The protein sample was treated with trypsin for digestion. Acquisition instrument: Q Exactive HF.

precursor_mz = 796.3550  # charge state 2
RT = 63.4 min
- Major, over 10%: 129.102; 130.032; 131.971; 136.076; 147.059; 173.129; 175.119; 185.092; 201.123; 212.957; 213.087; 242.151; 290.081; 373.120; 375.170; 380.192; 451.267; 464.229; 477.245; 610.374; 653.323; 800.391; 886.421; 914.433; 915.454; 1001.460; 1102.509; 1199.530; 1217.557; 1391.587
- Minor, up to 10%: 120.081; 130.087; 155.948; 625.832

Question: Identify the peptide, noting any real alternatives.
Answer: {"SIC[Propionamide]DTSNFSDYIR": 0.99}

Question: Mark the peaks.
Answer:
175.119 → y1
451.267 → y3
653.323 → y5
800.391 → y6
914.433 → y7
1001.460 → y8
1102.509 → y9
1217.557 → y10
1391.587 → y11
201.123 → b2
375.170 → b3
1199.530 → y10-H2O
173.129 → a2
290.081 → int C[Propionamide]D
120.081 → immonium F
136.076 → immonium Y

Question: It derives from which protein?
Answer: Ubiquitin-like modifier-activating enzyme 1 (UBA1, A3KMV5), residues 276 to 288.